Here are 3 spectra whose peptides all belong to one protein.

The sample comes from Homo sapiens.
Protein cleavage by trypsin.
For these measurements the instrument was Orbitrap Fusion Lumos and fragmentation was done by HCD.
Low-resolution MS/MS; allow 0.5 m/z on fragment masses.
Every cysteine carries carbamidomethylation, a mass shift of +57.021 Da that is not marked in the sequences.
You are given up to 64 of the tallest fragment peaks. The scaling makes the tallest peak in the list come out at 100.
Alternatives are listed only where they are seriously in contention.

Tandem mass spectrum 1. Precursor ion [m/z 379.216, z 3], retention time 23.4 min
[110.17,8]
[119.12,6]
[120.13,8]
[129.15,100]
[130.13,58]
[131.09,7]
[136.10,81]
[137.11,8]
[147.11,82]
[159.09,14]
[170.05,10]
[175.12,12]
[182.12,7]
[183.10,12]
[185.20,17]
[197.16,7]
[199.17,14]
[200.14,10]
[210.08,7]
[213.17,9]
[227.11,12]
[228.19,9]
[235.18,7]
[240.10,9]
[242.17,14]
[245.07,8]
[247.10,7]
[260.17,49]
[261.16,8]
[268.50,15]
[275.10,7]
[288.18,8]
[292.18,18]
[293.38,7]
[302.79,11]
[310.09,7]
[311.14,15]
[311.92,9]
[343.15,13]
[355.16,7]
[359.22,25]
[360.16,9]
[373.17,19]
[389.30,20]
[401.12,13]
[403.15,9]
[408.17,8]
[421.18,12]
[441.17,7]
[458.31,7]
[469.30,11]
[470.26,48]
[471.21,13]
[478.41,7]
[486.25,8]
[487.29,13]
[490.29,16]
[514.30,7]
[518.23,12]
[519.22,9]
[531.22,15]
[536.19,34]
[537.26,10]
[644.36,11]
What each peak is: y1 +K = 147.11, y2 +L = 260.17, y3 +V = 359.22, y4 +Q = 487.29, b2 +YK = 292.18, b3 +E = 421.18, b4 +D = 536.19, b4^2 = 268.50, b6^2 +LQ = 389.30, y1-18 = 129.15, y2-18 = 242.17, b2-17 = 275.10, b3-18 = 403.15, b4-18 = 518.23, Imm-Y = 136.10, b4 M+1 = 537.26
Suggested sequence: YKEDLQVLK
Match probability: 99%

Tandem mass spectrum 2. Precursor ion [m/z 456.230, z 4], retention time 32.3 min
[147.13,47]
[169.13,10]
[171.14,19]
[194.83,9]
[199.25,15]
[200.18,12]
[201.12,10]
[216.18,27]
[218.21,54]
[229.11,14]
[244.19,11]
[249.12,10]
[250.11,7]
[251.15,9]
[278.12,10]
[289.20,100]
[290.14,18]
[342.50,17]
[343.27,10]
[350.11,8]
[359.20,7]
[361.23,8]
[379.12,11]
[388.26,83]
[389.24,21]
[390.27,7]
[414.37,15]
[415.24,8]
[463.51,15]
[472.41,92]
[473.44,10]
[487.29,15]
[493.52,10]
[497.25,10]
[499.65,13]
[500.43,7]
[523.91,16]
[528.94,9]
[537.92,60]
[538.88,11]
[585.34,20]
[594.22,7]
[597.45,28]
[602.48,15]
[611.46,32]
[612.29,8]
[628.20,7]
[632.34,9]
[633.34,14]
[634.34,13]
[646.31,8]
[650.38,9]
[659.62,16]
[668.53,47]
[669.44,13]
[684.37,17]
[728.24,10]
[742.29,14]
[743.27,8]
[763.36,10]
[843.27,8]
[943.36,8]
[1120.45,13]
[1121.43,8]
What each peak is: y1 +K = 147.13, y2 +A = 218.21, y3 +A = 289.20, y4 +V = 388.26, y4^2 = 194.83, y5 +V = 487.29, y5^2 = 244.19, b2 +SK = 216.18, b3 +Y = 379.12, b5 +NT = 594.22, b8 +PHD = 943.36, b8^2 = 472.41, b9^2 +M = 537.92, b10^2 +F = 611.46, b11^2 +N = 668.53, b3-18 = 361.23, b9-18^2 = 528.94, b10-18^2 = 602.48, y4 M+1 = 389.24
Suggested sequence: SKYNTPHDMFNVVAAK
Match probability: 99%

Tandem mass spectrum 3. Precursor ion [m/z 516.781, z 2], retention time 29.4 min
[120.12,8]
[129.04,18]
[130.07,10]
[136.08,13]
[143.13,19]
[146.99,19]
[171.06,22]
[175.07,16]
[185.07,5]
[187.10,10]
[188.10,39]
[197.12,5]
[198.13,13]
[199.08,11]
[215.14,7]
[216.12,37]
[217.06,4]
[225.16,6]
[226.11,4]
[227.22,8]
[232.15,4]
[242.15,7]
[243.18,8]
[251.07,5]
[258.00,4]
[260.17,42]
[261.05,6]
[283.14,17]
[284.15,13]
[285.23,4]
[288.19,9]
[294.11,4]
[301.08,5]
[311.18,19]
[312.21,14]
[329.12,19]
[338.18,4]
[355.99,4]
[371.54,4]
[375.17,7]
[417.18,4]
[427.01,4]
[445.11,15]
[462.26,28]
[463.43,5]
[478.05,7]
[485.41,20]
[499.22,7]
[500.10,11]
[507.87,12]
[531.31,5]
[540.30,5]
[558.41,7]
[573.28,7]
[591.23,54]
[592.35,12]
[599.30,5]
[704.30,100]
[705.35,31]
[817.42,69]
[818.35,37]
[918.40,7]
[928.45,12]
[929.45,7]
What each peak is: y1 +K = 146.99, y2 +L = 260.17, y3 +D = 375.17, y4 +S = 462.26, y5 +E = 591.23, y6 +I = 704.30, y7 +L = 817.42, y8 +T = 918.40, b2 +NT = 216.12, b3 +L = 329.12, y1-18 = 129.04, y2-18 = 242.15, y2-17 = 243.18, y4-17 = 445.11, y5-18 = 573.28, b2-18 = 198.13, b3-18 = 311.18, a2 = 188.10, a3 = 301.08, p-18^2 = 507.87, y4 M+1 = 463.43, y5 M+1 = 592.35, y6 M+1 = 705.35, y7 M+1 = 818.35
Suggested sequence: NTLIESDLK
Match probability: 99%

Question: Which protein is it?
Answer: Nebulin (NEB, P20929).